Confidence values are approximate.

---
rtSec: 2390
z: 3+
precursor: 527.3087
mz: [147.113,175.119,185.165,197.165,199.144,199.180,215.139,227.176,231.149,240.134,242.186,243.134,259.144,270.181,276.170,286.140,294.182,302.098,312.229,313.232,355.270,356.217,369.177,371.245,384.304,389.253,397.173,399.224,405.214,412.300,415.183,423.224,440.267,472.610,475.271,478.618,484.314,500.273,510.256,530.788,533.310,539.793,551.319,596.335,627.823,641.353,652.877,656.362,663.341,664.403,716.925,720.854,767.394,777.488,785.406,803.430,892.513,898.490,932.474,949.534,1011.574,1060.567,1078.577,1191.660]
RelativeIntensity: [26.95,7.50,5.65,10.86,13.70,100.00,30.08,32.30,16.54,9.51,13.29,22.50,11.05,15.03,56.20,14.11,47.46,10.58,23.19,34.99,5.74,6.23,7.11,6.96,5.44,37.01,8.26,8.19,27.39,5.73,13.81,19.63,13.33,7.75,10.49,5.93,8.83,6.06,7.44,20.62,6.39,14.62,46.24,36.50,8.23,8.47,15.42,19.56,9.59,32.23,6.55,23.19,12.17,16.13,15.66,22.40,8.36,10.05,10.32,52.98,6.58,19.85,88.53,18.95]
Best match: FKIIEGDLLKEFK, confident, 99%
Modified residues: none
Precursor error: +1.4 ppm
Share of listed intensity explained: 74%
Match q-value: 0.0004
Taxon: Beta vulgaris
Residues whose order the peaks leave open: none
Ion assignments:
- 147.113: y1
- 199.180: int(II-CO)
- 215.139: int(IE-CO)
- 227.176: int(II)
- 242.186: int(KI)
- 243.134: int(IE)
- 259.144: b2-NH3
- 276.170: b2
- 286.140: int(GDL)
- 294.182: y2
- 302.098: int(EGD)
- 355.270: int(KII)
- 356.217: int(IIE)
- 371.245: b3-H2O
- 389.253: b3
- 399.224: int(GDLL)
- 405.214: y3-H2O
- 415.183: int(IEGD)
- 423.224: y3
- 475.271: y8 2+
- 484.314: int(KIIE)
- 530.788: y9-H2O 2+
- 533.310: y4-H2O
- 539.793: y9 2+
- 551.319: y4
- 596.335: y10 2+
- 652.877: y11 2+
- 664.403: y5
- 716.925: y12 2+
- 777.488: y6
- 803.430: b7
- 892.513: y7
- 949.534: y8
- 1060.567: y9-H2O
- 1078.577: y9
- 1191.660: y10

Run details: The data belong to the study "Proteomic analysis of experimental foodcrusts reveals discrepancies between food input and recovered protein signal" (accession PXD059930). The sample was digested using trypsin. MS2 spectra: HCD, acquired on Orbitrap Fusion.